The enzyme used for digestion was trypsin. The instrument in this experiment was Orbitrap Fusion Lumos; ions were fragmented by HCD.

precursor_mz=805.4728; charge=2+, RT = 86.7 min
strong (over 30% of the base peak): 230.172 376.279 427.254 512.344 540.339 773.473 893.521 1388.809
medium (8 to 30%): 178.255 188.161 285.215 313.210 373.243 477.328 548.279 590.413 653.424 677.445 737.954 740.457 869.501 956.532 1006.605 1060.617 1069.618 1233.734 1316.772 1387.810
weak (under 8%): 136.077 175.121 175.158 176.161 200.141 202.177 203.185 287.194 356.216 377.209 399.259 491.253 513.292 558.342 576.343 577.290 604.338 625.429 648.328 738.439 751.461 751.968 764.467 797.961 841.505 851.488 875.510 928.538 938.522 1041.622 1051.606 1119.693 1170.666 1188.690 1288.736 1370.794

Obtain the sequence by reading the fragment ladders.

With m/z 805.4728 and charge 2+, the precursor has a neutral mass of 1608.931 Da.

The y series is read from the C-terminus and starts from water plus a proton (19.018):
y1 376.279: +357.261 = K(+229.16)
y2 477.328: +101.049 = T
y3 590.413: +113.085 = L/I
y4 677.445: +87.032 = S
y6 893.521: +216.076 = a mass that would fit D + T, or E + S
y7 1006.605: +113.084 = L/I
y8 1119.693: +113.088 = L/I
y9 1233.734: +114.041 = N
Remaining mass between the last y ion and MH+: 376.20 = M(+15.99) with the terminal +229.16

b ions read from the N-terminal end; the starting point is a proton (1.007):
b1 377.209: +376.202 = M(+15.99) with the terminal +229.16
b2 491.253: +114.044 = N
b3 604.338: +113.085 = L/I

Putting the steps together: (tmt)-M(ox)NLL[216.076]SLTK(tmt). This is not a full sequence. Any L could be I.

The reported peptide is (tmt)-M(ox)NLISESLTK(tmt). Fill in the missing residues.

- SE: calculated 216.075, observed 216.076
Total: 1608.916 Da calculated, 1608.931 Da from the precursor.

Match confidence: very high, 99%
Assignments: tag ion (230.172), y1 (376.279), b1 (377.209), b2-CH4SO (427.254), y2 (477.328), b2 (491.253), b3-CH4SO (540.339), a3 (576.343), y3 (590.413), b3 (604.338), b4-CH4SO (653.424), y4 (677.445), b5-CH4SO (740.457), precursor-CH4SO^2+ (773.473), b6-CH4SO (869.501), y6-H2O (875.510), y6 (893.521), b7-CH4SO (956.532), y7 (1006.605), b8-CH4SO (1069.618), y8 (1119.693), b9-CH4SO (1170.666), y9 (1233.734)